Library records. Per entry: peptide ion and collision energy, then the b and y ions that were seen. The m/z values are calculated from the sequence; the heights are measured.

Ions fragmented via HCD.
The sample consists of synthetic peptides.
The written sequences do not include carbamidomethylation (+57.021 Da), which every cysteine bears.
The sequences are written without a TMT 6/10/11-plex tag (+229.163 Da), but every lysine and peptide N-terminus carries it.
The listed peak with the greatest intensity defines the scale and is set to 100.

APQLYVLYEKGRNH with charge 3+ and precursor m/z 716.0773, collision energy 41
156.077;24 "y1"
270.120;7 "y2"
301.207;100 "b1"
398.260;6 "b2"
420.754;6 "y5^2"
426.221;2 "y3"
483.242;7 "y4"
526.319;65 "b3"
566.807;3 "y7^2"
623.349;4 "y8^2"
639.403;63 "b4"
672.883;2 "y9^2"
754.415;3 "y10^2"
802.466;34 "b5"
810.957;3 "y11^2"
832.495;6 "b10^2"
840.500;7 "y5"
861.006;1 "b11^2"
901.534;14 "b6"
923.512;7 "y13^2"
969.543;5 "y6"
996.078;3 "b13^2"
1014.619;5 "b7"
1132.606;10 "y7"
1245.690;11 "y8"
1306.724;1 "b9"
1344.759;6 "y9"
1507.822;4 "y10"
1620.906;1 "y11"

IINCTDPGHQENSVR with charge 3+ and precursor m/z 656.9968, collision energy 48
175.119;49 "y1"
274.187;7 "y2"
343.254;100 "b1"
361.219;7 "y3"
435.215;7 "y7^2"
456.338;46 "b2"
463.726;1 "y8^2"
475.262;18 "y4"
512.252;1 "y9^2"
570.381;27 "b3"
604.305;16 "y5"
730.412;3 "b4"
732.363;25 "y6"
831.460;1 "b5"
869.422;4 "y7"
926.444;5 "y8"
946.487;6 "b6"
1023.497;8 "y9"

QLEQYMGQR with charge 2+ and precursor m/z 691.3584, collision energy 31
175.119;44 "y1"
358.229;63 "b1"
360.199;11 "y3"
471.313;30 "b2"
491.239;11 "y4"
600.355;59 "b3"
654.303;15 "y5"
728.414;78 "b4"
782.361;59 "y6"
891.477;96 "b5"
911.404;44 "y7"
1022.518;59 "b6"
1024.488;100 "y8"
1079.539;37 "b7"
1207.598;48 "b8"

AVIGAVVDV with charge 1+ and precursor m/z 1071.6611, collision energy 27
301.207;13 "b1"
400.276;40 "b2"
513.360;54 "b3"
570.381;23 "b4"
641.418;65 "b5"
672.393;4 "y7"
740.487;100 "b6"
771.461;2 "y8"
839.555;73 "b7"
954.582;69 "b8"

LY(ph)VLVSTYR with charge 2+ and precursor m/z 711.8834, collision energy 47
175.119;100 "y1"
338.182;29 "y2"
343.254;63 "b1"
439.230;13 "y3"
526.262;26 "y4"
586.284;72 "b2"
625.330;11 "y5"
685.352;71 "b3"
738.414;9 "y6"
798.436;42 "b4"
837.483;5 "y7"
897.505;7 "b5"
1080.513;2 "y8"

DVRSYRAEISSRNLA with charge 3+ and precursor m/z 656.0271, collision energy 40
203.139;10 "y2"
300.687;9 "b3^2"
344.203;6 "b4^2"
345.197;100 "b1"
444.266;11 "b2"
473.283;4 "y4"
503.785;12 "b6^2"
558.810;5 "y10^2"
560.315;11 "y5"
600.367;4 "b3"
603.825;10 "b8^2"
640.341;17 "y11^2"
647.347;35 "y6"
683.857;15 "y12^2"
703.883;5 "b10^2"
747.399;12 "b11^2"
760.431;32 "y7"
761.908;4 "y13^2"
811.442;27 "y14^2"
850.462;5 "b5"
889.474;21 "y8"
960.511;27 "y9"

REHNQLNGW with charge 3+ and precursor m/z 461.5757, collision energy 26
205.097;19 "y1"
262.119;19 "y2"
326.690;2 "b3^2"
376.162;1 "y3"
383.712;6 "b4^2"
447.741;53 "b5^2"
504.283;36 "b6^2"
515.314;2 "b2"
561.304;92 "b7^2"
589.815;100 "b8^2"
652.373;1 "b3"

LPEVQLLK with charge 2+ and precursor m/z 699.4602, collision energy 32
343.254;84 "b1"
376.276;20 "y1"
440.307;1 "b2"
489.360;14 "y2"
528.337;11 "y7^2"
569.350;9 "b3"
602.444;11 "y3"
668.418;6 "b4"
730.502;13 "y4"
796.477;9 "b5"
829.571;11 "y5"
909.561;7 "b6"
958.613;4 "y6"
1022.645;7 "b7"
1055.666;100 "y7"

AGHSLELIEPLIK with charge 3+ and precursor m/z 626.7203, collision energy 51
248.147;95 "b3^2"
291.664;100 "b4^2"
301.207;13 "b1"
348.206;16 "b5^2"
358.229;50 "b2"
376.276;56 "y1"
412.727;22 "b6^2"
489.360;37 "y2"
495.288;49 "b3"
582.320;41 "b4"
602.444;15 "y3"
695.404;12 "b5"
699.497;16 "y4"
824.446;19 "b6"
828.539;2 "y5"
937.530;2 "b7"

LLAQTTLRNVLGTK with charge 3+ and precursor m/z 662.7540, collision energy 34
343.254;100 "b1"
376.276;33 "y1"
456.338;33 "b2"
534.345;100 "y3"
563.861;67 "b8^2"
647.429;67 "y4"
765.962;33 "y12^2"
822.504;67 "y13^2"

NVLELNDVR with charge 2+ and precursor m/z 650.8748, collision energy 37
175.119;21 "y1"
274.187;100 "y2"
344.213;18 "b1"
389.214;1 "y3"
443.282;17 "b2"
556.366;13 "b3"
616.341;5 "y5"
685.408;20 "b4"
745.384;2 "y6"
798.492;5 "b5"
858.468;3 "y7"
912.535;3 "b6"
957.536;2 "y8"
1027.562;16 "b7"
1126.631;1 "b8"

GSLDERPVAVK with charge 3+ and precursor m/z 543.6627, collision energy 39
287.192;2 "b1"
371.755;3 "y5^2"
374.224;5 "b2"
376.276;15 "y1"
444.243;14 "b6^2"
449.805;13 "y6^2"
475.344;11 "y2"
487.308;8 "b3"
514.327;100 "y7^2"
546.381;19 "y3"
571.840;1 "y8^2"
577.822;2 "b9^2"
602.335;67 "b4"
627.356;1 "b10^2"
645.450;4 "y4"
731.377;6 "b5"
742.502;25 "y5"

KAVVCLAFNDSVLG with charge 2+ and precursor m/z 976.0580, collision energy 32
189.123;5 "y2"
587.428;7 "b1"
600.881;100 "b7^2"
658.465;5 "b2"
674.415;37 "b8^2"
731.436;27 "b9^2"
757.534;13 "b3"
788.950;96 "b10^2"
832.466;63 "b11^2"
856.602;14 "b4"
882.000;12 "b12^2"
938.542;4 "b13^2"
1016.633;9 "b5"
1129.717;13 "b6"
1200.754;19 "b7"
1347.822;7 "b8"
1461.865;2 "b9"
1576.892;1 "b10"

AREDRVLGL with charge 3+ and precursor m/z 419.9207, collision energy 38
132.102;78 "y1"
189.123;72 "y2"
229.158;28 "b2^2"
293.679;6 "b3^2"
301.207;12 "b1"
351.193;100 "b4^2"
429.243;19 "b5^2"
478.777;6 "b6^2"
479.277;6 "y8^2"
535.319;6 "b7^2"
557.377;28 "y5"
563.830;6 "b8^2"
672.404;12 "y6"
701.378;12 "b4"
801.446;12 "y7"